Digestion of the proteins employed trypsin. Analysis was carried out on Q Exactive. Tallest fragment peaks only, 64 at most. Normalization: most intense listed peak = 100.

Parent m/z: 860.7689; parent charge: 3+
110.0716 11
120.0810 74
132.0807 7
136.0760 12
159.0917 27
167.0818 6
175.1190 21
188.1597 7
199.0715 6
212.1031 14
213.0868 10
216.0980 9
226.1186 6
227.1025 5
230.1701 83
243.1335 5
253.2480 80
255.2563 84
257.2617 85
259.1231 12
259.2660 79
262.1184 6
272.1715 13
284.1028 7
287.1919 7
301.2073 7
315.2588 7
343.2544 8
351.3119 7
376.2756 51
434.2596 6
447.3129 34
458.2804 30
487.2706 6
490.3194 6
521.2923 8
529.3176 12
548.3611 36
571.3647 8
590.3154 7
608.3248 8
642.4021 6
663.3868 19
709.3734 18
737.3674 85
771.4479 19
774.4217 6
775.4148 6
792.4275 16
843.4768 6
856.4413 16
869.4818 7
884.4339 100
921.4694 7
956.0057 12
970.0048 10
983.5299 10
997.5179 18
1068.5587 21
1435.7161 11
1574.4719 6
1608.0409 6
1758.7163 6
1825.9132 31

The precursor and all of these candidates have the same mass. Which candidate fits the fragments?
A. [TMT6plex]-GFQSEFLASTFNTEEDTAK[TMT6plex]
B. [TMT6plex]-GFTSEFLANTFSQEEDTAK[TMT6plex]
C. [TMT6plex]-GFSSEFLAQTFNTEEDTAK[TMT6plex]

C, namely [TMT6plex]-GFSSEFLAQTFNTEEDTAK[TMT6plex]. Matched b and y ion counts: 8 for A, 8 for B and 14 for C.

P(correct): 0.99
Assignments:
immonium F: 120.0810
intact tag: 230.1701
b1: 287.1919
y1: 376.2756
b2: 434.2596
y2: 447.3129
b3: 521.2923
y3: 548.3611
b4-H2O: 590.3154
b4: 608.3248
y4: 663.3868
a5: 709.3734
b5: 737.3674
y5-H2O: 774.4217
y5: 792.4275
a6: 856.4413
b6: 884.4339
y6: 921.4694
b7: 997.5179
b8: 1068.5587
y14-H2O: 1825.9132